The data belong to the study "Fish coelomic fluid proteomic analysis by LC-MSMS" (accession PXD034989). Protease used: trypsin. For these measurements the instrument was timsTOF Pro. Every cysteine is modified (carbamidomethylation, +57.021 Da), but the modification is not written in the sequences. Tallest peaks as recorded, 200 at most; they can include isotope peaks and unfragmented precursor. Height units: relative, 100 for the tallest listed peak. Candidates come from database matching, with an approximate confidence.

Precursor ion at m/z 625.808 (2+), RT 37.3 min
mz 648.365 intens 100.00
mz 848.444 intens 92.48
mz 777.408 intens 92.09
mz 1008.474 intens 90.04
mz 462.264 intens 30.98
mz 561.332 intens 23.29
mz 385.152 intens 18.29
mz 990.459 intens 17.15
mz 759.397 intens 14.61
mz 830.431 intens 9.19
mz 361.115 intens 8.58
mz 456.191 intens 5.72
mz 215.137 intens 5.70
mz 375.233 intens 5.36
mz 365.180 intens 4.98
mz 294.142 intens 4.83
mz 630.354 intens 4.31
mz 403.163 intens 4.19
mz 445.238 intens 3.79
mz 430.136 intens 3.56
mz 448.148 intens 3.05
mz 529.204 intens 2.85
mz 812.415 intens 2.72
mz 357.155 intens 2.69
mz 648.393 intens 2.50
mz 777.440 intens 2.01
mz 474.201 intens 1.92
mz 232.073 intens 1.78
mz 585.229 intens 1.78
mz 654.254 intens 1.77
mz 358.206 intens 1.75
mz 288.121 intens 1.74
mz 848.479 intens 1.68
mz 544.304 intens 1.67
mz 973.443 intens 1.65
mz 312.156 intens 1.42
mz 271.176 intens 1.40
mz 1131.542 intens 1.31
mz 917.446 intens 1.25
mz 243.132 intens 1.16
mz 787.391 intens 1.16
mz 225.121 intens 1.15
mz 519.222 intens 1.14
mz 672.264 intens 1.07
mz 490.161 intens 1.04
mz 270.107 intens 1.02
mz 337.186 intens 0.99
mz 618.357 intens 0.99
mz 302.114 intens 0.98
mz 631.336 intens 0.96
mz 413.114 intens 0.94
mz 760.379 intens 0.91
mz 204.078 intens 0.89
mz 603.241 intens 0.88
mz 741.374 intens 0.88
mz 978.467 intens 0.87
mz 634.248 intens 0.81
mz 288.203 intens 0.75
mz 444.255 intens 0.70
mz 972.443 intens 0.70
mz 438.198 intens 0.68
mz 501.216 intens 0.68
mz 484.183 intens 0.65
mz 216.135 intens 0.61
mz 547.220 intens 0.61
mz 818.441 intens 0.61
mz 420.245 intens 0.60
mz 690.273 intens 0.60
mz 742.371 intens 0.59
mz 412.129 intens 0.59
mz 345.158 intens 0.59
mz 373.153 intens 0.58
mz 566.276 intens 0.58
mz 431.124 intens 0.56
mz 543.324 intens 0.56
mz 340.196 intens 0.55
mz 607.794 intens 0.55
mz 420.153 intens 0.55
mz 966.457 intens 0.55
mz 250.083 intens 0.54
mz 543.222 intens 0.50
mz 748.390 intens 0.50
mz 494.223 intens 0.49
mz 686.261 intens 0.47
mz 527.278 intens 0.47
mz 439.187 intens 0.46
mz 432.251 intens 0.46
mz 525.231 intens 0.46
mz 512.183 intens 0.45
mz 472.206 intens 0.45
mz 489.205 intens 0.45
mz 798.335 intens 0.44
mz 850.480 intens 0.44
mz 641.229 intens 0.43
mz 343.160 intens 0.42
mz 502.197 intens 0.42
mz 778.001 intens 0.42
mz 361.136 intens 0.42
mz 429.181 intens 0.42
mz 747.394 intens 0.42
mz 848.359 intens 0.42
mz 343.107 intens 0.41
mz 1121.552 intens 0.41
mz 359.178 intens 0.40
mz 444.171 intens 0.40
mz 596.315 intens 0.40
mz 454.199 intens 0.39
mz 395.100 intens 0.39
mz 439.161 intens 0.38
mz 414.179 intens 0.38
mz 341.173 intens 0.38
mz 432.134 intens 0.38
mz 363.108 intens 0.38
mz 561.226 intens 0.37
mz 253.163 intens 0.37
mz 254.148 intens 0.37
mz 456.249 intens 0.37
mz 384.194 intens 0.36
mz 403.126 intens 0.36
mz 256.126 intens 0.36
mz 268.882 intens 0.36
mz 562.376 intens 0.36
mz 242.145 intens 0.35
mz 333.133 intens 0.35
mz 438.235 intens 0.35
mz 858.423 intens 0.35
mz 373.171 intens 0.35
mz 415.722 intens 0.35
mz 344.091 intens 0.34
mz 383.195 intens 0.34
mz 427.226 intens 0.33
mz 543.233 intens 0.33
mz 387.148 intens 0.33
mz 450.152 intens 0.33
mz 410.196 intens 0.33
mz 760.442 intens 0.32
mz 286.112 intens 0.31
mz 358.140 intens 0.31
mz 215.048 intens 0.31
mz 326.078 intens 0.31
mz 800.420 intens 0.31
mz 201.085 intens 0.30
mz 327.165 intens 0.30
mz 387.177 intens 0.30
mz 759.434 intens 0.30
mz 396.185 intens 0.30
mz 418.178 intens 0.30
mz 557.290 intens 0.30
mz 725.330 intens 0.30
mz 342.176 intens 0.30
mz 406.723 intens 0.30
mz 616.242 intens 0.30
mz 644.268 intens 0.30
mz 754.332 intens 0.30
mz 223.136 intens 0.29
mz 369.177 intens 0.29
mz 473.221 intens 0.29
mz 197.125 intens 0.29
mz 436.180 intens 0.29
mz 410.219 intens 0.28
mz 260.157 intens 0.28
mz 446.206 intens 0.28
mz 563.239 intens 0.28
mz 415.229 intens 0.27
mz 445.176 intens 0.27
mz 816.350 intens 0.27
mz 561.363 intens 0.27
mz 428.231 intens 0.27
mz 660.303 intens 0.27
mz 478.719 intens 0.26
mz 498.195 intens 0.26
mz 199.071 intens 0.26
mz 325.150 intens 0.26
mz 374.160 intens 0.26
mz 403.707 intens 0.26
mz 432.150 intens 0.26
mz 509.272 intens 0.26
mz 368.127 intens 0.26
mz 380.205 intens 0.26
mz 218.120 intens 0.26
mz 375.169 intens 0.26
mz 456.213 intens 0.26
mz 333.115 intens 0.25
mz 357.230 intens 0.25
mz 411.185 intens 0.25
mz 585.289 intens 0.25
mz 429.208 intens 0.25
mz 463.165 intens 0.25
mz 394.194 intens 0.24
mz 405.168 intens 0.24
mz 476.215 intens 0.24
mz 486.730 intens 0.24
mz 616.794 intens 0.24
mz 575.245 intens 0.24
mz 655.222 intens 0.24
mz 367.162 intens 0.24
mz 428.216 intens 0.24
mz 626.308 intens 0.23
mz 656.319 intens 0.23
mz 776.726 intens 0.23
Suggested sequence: EICAESVSSLR (high, 99%)
Intensity explained: 85%; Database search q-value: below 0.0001; Neutral mass: 1249.601 Da; Order taken from the database: L10-R11
Identified fragments: int(AE) (201.085) | int(CA-CO) (204.078) | a2 (215.137) | b2-H2O (225.121) | int(CA) (232.073) | b2 (243.132) | y2-NH3 (271.176) | y2 (288.203) | int(CAE-H2O) (343.107) | int(ICA) (345.158) | y3-NH3 (358.206) | int(CAE) (361.115) | a3 (375.169) | y3 (375.233) | y7-H2O²⁺ (380.205) | b3-H2O (385.152) | b3 (403.163) | y8-H2O²⁺ (415.722) | y4-H2O (444.255) | y4-NH3 (445.238) | a4 (446.206) | int(CAES) (448.148) | b4-H2O (456.191) | y4 (462.264) | b4 (474.201) | y5-H2O (543.324) | y5-NH3 (544.304) | y5 (561.332) | a5 (575.245) | b5-H2O (585.229) | b5 (603.241) | prec-H2O²⁺ (616.794) | y6-H2O (630.354) | y6-NH3 (631.336) | y6 (648.365) | b6-H2O (672.264) | b6 (690.273) | y7-H2O (759.397) | y7-NH3 (760.379) | y7 (777.408) | y8-H2O (830.431) | y8 (848.444) | y9-H2O (990.459) | y9 (1008.474) | y10 (1121.552)